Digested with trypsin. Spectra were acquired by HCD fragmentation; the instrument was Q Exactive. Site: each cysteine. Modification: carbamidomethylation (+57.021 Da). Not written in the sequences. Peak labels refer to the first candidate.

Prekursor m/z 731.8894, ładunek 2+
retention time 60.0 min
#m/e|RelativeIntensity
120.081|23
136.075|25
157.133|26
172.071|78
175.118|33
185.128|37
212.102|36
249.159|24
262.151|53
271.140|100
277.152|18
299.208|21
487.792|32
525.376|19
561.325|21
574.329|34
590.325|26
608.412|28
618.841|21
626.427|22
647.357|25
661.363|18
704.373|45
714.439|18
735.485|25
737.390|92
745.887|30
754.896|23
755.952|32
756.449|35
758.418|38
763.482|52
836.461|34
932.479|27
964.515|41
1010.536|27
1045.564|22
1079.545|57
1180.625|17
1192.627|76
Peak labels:
- 175.12: y1
- 574.33: y6
- 737.39: y7
- 836.46: y8
- 964.52: y9
- 1079.55: y10
- 1192.63: y11
- 172.07: b2
- 271.14: b3
- 157.13: int AL-CO
- 185.13: int AL
- 136.08: imm. Y
Best candidate: NGVLDQVYSALAGR (prob. 99%)
PTMs: none
Formula: C63H103N19O21
Calculated monoisotopic mass: 1461.7576 Da
Intensity explained: 45%
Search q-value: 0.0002
Order not shown by the fragments: N1-G2, S9-G13